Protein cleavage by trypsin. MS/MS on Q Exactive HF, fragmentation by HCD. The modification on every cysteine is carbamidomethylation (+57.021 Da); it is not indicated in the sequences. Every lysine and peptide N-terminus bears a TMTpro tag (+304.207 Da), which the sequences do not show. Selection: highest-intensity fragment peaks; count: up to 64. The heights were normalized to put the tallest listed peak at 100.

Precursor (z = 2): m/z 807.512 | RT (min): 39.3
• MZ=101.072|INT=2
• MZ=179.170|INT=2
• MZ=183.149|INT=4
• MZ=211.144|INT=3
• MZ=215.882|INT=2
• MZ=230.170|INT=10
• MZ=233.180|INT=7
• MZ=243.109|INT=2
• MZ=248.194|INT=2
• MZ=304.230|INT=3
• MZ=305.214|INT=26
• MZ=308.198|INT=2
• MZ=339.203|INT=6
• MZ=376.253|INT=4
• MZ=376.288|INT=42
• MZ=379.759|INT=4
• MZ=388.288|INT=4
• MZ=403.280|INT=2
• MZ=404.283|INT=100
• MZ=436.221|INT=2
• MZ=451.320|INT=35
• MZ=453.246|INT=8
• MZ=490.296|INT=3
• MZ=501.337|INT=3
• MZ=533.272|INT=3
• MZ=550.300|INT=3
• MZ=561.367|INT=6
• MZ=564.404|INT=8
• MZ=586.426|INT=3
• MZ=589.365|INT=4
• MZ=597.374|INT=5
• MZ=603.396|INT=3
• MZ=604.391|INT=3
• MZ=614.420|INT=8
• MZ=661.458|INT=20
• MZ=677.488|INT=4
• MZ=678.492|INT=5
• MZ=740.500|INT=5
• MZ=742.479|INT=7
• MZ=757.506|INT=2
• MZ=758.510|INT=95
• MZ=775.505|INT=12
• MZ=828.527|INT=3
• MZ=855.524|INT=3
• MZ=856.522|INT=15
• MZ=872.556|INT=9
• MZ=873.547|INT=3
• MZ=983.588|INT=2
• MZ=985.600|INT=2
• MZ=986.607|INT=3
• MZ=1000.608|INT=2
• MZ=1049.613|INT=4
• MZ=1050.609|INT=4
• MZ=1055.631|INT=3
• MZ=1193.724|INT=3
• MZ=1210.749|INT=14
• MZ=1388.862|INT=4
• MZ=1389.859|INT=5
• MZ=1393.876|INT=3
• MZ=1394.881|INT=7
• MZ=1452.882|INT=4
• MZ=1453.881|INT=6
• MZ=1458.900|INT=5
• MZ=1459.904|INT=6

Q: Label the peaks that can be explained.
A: y1 (451.32) | y2 (564.40) | y3 (661.46) | y4 (758.51) | y4²⁺ (379.76) | y5 (872.56) | y6 (1000.61) | y8 (1210.75) | b1 (404.28) | b2 (501.34) | b3 (614.42) | b4 (742.48) | b5 (856.52) | y4-H2O (740.50) | y5-NH3 (855.52) | y6-NH3 (983.59) | y8-NH3 (1193.72) | a1 (376.29) | a3 (586.43) | a5 (828.53) | internal PL-CO (183.15) | internal PL (211.14) | internal QN (243.11) | internal PPI (308.20) | internal PLQ (339.20) | internal PLQN (453.25) | internal PLQNP (550.30) | Imm-Q (101.07) | cleaved tag (305.21)

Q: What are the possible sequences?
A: VPLQNPPIK
Confidence: confident, 99%

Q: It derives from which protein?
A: Dedicator of cytokinesis protein 8 (DOCK8, Q8NF50), residues 705 to 713.

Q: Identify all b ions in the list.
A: b1, b2, b3, b4 and b5.

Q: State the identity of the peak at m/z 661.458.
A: mz=661.458; ion=y3; description=the last 3 residues (PIK), charge 1+